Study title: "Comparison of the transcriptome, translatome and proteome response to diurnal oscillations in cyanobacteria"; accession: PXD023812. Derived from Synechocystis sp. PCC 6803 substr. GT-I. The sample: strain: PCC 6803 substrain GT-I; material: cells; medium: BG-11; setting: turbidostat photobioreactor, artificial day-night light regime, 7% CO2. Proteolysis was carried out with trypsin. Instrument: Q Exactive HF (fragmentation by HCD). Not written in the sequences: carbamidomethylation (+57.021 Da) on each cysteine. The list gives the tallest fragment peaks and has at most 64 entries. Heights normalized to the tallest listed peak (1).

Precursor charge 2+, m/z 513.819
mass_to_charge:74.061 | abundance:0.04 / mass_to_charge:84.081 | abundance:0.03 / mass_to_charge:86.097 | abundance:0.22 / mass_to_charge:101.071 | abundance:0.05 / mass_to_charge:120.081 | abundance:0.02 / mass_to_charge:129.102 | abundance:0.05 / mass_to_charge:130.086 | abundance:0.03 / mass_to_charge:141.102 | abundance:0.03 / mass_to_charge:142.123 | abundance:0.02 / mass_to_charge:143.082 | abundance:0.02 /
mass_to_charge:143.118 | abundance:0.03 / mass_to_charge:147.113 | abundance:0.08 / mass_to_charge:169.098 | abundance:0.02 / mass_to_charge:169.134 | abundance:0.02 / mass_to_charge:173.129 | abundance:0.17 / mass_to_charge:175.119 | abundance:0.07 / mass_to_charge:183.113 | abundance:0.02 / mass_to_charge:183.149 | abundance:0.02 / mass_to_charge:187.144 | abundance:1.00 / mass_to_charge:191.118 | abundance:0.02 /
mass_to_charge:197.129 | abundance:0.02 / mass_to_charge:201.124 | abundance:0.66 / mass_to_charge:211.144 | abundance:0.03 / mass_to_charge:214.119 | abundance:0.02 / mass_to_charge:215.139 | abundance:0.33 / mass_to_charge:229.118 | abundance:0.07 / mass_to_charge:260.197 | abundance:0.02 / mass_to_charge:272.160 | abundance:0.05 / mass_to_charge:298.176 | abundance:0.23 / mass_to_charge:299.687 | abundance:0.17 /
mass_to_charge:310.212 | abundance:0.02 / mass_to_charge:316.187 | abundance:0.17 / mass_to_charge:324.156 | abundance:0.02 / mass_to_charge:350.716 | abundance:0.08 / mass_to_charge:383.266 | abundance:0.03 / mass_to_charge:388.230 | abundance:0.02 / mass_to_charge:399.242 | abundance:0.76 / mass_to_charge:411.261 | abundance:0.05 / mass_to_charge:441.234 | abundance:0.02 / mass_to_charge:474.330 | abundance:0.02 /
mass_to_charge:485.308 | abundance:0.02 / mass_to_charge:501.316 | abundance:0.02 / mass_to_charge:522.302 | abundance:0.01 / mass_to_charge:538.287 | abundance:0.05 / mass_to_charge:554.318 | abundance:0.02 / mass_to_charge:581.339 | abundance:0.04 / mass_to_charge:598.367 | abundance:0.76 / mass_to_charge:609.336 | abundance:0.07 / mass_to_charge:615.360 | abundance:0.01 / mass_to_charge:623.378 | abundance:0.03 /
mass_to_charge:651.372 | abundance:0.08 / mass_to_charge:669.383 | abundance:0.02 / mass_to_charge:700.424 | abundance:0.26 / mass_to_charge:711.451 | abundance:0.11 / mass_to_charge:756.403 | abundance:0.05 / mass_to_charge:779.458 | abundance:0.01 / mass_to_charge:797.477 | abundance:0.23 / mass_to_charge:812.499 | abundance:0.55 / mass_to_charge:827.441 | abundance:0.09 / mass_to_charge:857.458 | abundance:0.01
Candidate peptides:
* TITLPLVNR | secure, 99%
Modified residues: none
Formula: C46H83N13O13
Calculated mass: 1025.6233 Da
Bond coverage: 6 of 8
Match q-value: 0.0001
Protein's organism: Synechocystis sp.
Observed mass: 1025.623 Da
Residues whose order the peaks leave open: T1-I2, V7-N8
Assignments:
mass_to_charge:74.061 | abundance:0.04 | annotation:a1 / mass_to_charge:84.081 | abundance:0.03 | annotation:? / mass_to_charge:86.097 | abundance:0.22 | annotation:Imm-L/I / mass_to_charge:101.071 | abundance:0.05 | annotation:? / mass_to_charge:120.081 | abundance:0.02 | annotation:? / mass_to_charge:129.102 | abundance:0.05 | annotation:? / mass_to_charge:130.086 | abundance:0.03 | annotation:? / mass_to_charge:141.102 | abundance:0.03 | annotation:? / mass_to_charge:142.123 | abundance:0.02 | annotation:? / mass_to_charge:143.082 | abundance:0.02 | annotation:? /
mass_to_charge:143.118 | abundance:0.03 | annotation:? / mass_to_charge:147.113 | abundance:0.08 | annotation:? / mass_to_charge:169.098 | abundance:0.02 | annotation:? / mass_to_charge:169.134 | abundance:0.02 | annotation:? / mass_to_charge:173.129 | abundance:0.17 | annotation:? / mass_to_charge:175.119 | abundance:0.07 | annotation:y1 / mass_to_charge:183.113 | abundance:0.02 | annotation:? / mass_to_charge:183.149 | abundance:0.02 | annotation:int. LP-CO / mass_to_charge:187.144 | abundance:1.00 | annotation:a2 / mass_to_charge:191.118 | abundance:0.02 | annotation:? /
mass_to_charge:197.129 | abundance:0.02 | annotation:b2-H2O / mass_to_charge:201.124 | abundance:0.66 | annotation:? / mass_to_charge:211.144 | abundance:0.03 | annotation:int. LP / mass_to_charge:214.119 | abundance:0.02 | annotation:int. VN / mass_to_charge:215.139 | abundance:0.33 | annotation:b2 / mass_to_charge:229.118 | abundance:0.07 | annotation:? / mass_to_charge:260.197 | abundance:0.02 | annotation:? / mass_to_charge:272.160 | abundance:0.05 | annotation:? / mass_to_charge:298.176 | abundance:0.23 | annotation:b3-H2O / mass_to_charge:299.687 | abundance:0.17 | annotation:y5++ /
mass_to_charge:310.212 | abundance:0.02 | annotation:int. PLV / mass_to_charge:316.187 | abundance:0.17 | annotation:b3 / mass_to_charge:324.156 | abundance:0.02 | annotation:? / mass_to_charge:350.716 | abundance:0.08 | annotation:? / mass_to_charge:383.266 | abundance:0.03 | annotation:? / mass_to_charge:388.230 | abundance:0.02 | annotation:y3 / mass_to_charge:399.242 | abundance:0.76 | annotation:? / mass_to_charge:411.261 | abundance:0.05 | annotation:b4-H2O / mass_to_charge:441.234 | abundance:0.02 | annotation:? / mass_to_charge:474.330 | abundance:0.02 | annotation:? /
mass_to_charge:485.308 | abundance:0.02 | annotation:? / mass_to_charge:501.316 | abundance:0.02 | annotation:y4 / mass_to_charge:522.302 | abundance:0.01 | annotation:? / mass_to_charge:538.287 | abundance:0.05 | annotation:? / mass_to_charge:554.318 | abundance:0.02 | annotation:? / mass_to_charge:581.339 | abundance:0.04 | annotation:y5-NH3 / mass_to_charge:598.367 | abundance:0.76 | annotation:y5 / mass_to_charge:609.336 | abundance:0.07 | annotation:? / mass_to_charge:615.360 | abundance:0.01 | annotation:? / mass_to_charge:623.378 | abundance:0.03 | annotation:? /
mass_to_charge:651.372 | abundance:0.08 | annotation:? / mass_to_charge:669.383 | abundance:0.02 | annotation:? / mass_to_charge:700.424 | abundance:0.26 | annotation:? / mass_to_charge:711.451 | abundance:0.11 | annotation:y6 / mass_to_charge:756.403 | abundance:0.05 | annotation:? / mass_to_charge:779.458 | abundance:0.01 | annotation:? / mass_to_charge:797.477 | abundance:0.23 | annotation:? / mass_to_charge:812.499 | abundance:0.55 | annotation:y7 / mass_to_charge:827.441 | abundance:0.09 | annotation:? / mass_to_charge:857.458 | abundance:0.01 | annotation:?
Another precursor seems to contribute: SLAFSLAYR [z=2] - b2 201.124, b3 272.160, y4 522.302, y5 609.336, y6 756.403, y7 827.441